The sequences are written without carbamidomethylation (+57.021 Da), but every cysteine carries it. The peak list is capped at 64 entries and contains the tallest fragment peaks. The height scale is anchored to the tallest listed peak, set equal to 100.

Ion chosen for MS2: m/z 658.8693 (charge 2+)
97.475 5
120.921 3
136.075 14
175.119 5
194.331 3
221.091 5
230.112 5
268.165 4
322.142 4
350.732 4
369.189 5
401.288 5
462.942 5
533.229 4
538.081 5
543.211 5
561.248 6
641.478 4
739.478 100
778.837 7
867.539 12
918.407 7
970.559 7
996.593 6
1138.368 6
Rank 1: YGTQQPIQLLR
How sure: 99%
Elemental formula: C59H97N17O17
Monoisotopic mass: 1315.7248 Da
Error: -0.6 ppm
Matched intensity: 64%
Backbone bonds with an ion: 6 of 10
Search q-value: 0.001
Residues whose order the peaks leave open: Y1-G2, P6-Q8
Peak annotations:
Y immonium 136.075
y1 175.119
b2 221.091
int. TQ 230.112
b3 322.142
y3 401.288
y6 739.478
y7 867.539

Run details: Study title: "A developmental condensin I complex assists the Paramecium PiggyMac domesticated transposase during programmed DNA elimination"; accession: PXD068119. The sample was taken from Paramecium tetraurelia. The digesting enzyme was trypsin. The experiment used timsTOF Pro 2 as its mass spectrometer.